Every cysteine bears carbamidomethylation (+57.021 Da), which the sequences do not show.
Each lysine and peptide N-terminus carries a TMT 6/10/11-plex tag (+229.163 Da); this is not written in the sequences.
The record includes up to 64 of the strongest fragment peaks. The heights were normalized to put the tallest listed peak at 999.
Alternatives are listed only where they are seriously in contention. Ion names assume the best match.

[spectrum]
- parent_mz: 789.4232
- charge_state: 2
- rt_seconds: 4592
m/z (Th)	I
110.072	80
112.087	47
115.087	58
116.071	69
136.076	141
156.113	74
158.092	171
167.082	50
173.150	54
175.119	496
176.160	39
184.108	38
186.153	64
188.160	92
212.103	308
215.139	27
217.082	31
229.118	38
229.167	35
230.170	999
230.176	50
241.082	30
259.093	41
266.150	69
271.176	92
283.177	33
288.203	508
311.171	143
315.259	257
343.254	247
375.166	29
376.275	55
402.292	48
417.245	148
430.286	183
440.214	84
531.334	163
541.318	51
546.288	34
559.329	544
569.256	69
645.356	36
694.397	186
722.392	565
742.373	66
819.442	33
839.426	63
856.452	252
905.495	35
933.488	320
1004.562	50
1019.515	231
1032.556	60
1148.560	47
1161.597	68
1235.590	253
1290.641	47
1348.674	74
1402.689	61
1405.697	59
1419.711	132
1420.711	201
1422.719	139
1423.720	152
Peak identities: 175.119 y1 +R, 288.203 y2 +L, 417.245 y3 +E, 546.288 y4 +E, 645.356 y5 +V, 856.452 y7 +PN, 1019.515 y8 +Y, 1148.560 y9 +E, 1235.590 y10 +S, 343.254 b1 +L, 430.286 b2 +S, 559.329 b3 +E, 722.392 b4 +Y, 819.442 b5 +P, 933.488 b6 +N, 1032.556 b7 +V, 1161.597 b8 +E, 1290.641 b9 +E, 158.092 y1-NH3, 271.176 y2-NH3, 742.373 y6-NH3, 839.426 y7-NH3, 541.318 b3-H2O, 315.259 a1, 402.292 a2, 531.334 a3, 694.397 a4, 905.495 a6, 1004.562 a7, 184.108 int. PN-CO, 212.103 int. PN, 217.082 int. SE, 229.118 int. VE, 241.082 int. EE-H2O, 259.093 int. EE, 311.171 int. PNV, 375.166 int. YPN, 440.214 int. PNVE, 569.256 int. PNVEE, 112.087 imm(R-NH3), 136.076 imm(Y), 230.170 whole tag
Call: LSEYPNVEELR (confident, 99%)
Intensity explained: 81% | Bond coverage: 10 of 10 | From protein: Rho guanine nucleotide exchange factor 12 (ARHGEF12, Q9NZN5) | Protein positions: 1001-1011 | Neutral mass: 1576.832 Da | Order not shown by the fragments: none

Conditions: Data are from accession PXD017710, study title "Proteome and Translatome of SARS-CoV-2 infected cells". organism=Homo sapiens. The sample: run type: fraction series; material: cells; fraction: 2. The proteins underwent trypsin digestion. Tandem mass spectra were obtained on Q Exactive HF by means of HCD fragmentation.